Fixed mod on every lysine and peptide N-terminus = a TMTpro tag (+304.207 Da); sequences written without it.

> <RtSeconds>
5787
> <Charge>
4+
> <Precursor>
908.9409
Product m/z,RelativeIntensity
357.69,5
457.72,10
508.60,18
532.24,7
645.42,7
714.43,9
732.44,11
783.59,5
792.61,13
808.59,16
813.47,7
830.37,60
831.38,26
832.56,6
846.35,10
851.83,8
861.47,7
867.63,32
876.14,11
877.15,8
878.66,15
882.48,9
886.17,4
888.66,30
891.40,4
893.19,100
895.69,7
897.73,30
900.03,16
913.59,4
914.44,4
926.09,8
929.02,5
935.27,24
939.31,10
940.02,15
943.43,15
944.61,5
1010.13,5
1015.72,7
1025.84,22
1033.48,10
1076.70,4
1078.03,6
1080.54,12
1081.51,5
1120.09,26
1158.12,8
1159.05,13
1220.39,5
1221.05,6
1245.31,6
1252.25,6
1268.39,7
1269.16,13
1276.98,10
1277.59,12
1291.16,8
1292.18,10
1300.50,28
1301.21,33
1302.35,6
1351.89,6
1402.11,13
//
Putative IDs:
- LNLSVTTPYNADFDGDEM(ox)NLHLPQSLETR, carrying a sodium ion in place of a proton (+21.982 Da) at an undetermined site (confidence 40%)
Precursor neutral mass: 3631.734 Da
Fragment annotation: 532.24 (b2), 645.42 (b3), 714.43 (b4-H2O), 732.44 (b4), 792.61 (y13(2+)), 813.47 (b5-H2O), 830.37 (y7), 867.63 (y22(3+)), 878.66 (y15(2+)), 914.44 (b6-H2O), 939.31 (b14(2+)), 943.43 (y8), 944.61 (y8+i), 1025.84 (b16(2+)), 1033.48 (b7), 1078.03 (y18(2+)), 1080.54 (y9), 1081.51 (y9+i), 1252.25 (y21(2+)), 1277.59 (b20(2+)), 1300.50 (y22(2+)), 1402.11 (b22(2+) or y24(2+))

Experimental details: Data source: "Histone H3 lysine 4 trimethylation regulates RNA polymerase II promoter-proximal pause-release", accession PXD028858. The sample comes from Mus musculus. Sample details: strain: E14 embryonic stem cells, DPY30-mAID; material: cells; extract: immunoprecipitate; mixed conditions: vehicle (DMSO) 0 h and auxin 8 h; anti-RNA polymerase II and IgG control pull-downs. Proteolytic enzyme: trypsin. The fragmentation method was CID, and the measurements were made on Orbitrap Fusion Lumos. Fragment tolerance: 0.5 m/z.